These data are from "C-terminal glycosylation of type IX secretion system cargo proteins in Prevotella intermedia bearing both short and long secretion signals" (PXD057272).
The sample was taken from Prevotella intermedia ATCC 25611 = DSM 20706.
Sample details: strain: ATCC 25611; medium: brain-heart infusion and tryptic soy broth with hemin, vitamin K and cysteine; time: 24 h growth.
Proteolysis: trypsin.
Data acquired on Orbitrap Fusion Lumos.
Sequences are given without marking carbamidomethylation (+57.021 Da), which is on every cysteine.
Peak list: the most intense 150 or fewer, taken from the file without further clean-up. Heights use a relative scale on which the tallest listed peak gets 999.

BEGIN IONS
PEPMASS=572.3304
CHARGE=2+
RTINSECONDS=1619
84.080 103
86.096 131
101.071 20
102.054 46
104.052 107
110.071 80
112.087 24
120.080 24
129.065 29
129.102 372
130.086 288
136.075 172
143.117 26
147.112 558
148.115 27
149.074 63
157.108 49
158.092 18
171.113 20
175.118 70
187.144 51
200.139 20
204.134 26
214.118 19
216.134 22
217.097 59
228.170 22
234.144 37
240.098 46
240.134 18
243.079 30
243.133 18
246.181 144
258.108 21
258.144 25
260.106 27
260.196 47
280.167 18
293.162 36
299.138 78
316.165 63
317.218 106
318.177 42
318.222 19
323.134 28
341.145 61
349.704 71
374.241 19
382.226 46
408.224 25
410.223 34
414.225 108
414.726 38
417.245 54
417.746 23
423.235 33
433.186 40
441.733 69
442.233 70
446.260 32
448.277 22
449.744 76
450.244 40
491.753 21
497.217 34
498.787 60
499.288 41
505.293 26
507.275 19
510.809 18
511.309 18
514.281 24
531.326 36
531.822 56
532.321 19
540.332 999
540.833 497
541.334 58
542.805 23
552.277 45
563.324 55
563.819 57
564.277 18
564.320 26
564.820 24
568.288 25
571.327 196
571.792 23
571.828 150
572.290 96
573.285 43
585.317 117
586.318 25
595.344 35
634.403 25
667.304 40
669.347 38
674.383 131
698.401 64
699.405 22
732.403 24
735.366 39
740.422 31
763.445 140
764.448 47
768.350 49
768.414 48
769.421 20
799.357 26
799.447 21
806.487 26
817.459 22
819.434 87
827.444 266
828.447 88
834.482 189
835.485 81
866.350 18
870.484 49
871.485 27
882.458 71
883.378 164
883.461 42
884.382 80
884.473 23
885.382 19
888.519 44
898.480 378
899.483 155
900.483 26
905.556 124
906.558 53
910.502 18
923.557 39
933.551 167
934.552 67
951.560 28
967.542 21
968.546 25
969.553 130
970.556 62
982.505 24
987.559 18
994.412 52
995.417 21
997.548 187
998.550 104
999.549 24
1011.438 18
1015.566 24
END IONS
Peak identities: 540.332 is p-CH4SO++, 147.112 is y1, 540.833 is p-CH4SO++ 13C, 898.480 is b8, 129.102 is y1-H2O, 130.086 is y1-NH3, 827.444 is b7, 834.482 is b8-CH4SO, 997.548 is b9, 933.551 is b9-CH4SO, 899.483 is b8 13C, 246.181 is y2, 763.445 is b7-CH4SO, 86.096 is immonium L/I, 969.553 is a9, 585.317 is b5, 414.225 is b7++, 104.052 is immonium M, 317.218 is y3, 998.550 is b9 13C, 84.080 is immonium K-NH3, 835.485 is b8-CH4SO 13C, 449.744 is b8++, 349.704 is b6++, 934.552 is b9-CH4SO 13C, 698.401 is b6, 970.556 is a9 13C, 541.334 is p-CH4SO++ 13C2, 563.819 is p-NH3++, 563.324 is p-H2O++, 870.484 is a8, 764.448 is b7-CH4SO 13C, 102.054 is immonium E, 450.244 is b8++ 13C, 923.557 is y9-CH4SO, 414.726 is b7++ 13C, 293.162 is b5++, 446.260 is y4, 871.485 is a8 13C, 148.115 is y1 13C, 564.320 is p-NH3++ 13C, 900.483 is b8 13C2, 568.288 is b5-NH3, 586.318 is b5 13C, 634.403 is b6-CH4SO, 564.820 is p-NH3++ 13C2, 112.087 is immonium R-NH3, 514.281 is b4, 999.549 is b9 13C2, 699.405 is b6 13C, 228.170 is y2-H2O, 799.447 is a7, 318.222 is y3 13C, 987.559 is y9
Top candidate: RPLM(ox)ALEAVK (near certain, 99%)
PTMs: oxidation on M4
Precursor mass error: -1.7 ppm
Bonds covered: 7 of 9
Protein: UDP-N-acetylmuramoyl-L-alanyl-D-glutamate--2,6-diaminopimelate ligase (murE, A0A2M8MBC5)
Observed mass: 1142.646 Da
Further peaks fit a co-eluting peptide: EQTITGVVNGK, 2+, precursor 573.31. Ions: 204.134 is y2, 258.108 is b2, 318.177 is y3, 417.245 is y4, 573.285 is b5, 674.383 is y7, 828.447 is b8, 888.519 is y9